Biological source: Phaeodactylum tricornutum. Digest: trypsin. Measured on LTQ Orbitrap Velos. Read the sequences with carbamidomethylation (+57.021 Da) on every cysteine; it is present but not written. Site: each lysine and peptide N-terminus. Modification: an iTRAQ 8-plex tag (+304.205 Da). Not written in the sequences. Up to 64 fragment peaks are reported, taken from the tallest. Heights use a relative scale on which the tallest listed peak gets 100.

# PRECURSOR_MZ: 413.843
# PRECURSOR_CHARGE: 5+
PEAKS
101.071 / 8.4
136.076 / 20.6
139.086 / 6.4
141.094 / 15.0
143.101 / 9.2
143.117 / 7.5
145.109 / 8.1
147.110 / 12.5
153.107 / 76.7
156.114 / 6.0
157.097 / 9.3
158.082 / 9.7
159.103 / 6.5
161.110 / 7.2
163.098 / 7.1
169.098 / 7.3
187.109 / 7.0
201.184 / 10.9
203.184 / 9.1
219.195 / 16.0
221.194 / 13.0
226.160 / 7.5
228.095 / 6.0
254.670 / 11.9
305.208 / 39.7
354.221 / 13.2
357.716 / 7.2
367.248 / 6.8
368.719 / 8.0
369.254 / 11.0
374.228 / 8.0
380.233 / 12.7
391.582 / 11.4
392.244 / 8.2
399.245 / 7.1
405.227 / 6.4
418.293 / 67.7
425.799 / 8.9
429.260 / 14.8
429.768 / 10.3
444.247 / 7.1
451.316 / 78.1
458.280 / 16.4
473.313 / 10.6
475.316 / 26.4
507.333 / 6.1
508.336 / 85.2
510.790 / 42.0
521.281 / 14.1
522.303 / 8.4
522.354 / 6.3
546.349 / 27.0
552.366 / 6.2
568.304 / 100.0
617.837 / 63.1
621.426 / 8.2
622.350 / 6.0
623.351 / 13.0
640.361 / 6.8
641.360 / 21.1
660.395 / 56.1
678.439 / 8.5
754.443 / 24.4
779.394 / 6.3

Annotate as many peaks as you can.
Imm-Q at 101.071; y1++ at 226.160; y2++ at 254.670; cleaved tag at 305.208; b1 at 418.293; y6-H2O++ at 429.768; y1 at 451.316; y7-H2O++ at 458.280; b2 at 475.316; y2 at 508.336; y8-H2O++ at 522.303; b3 at 546.349; y3 at 621.426; b4 at 660.395; y4 at 678.439

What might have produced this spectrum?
{"LGANVSSAQGPTGLGK": 0.99}

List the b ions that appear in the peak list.
b1, b2, b3 and b4.

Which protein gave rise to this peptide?
Photosystem II CP43 reaction center protein (psbC, A0A6B9XQU0), residues 322 to 337.

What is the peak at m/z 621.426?
At m/z 621.426: y3, corresponding to the last 3 residues (LGK), charge 1+.

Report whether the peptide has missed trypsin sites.
There are none.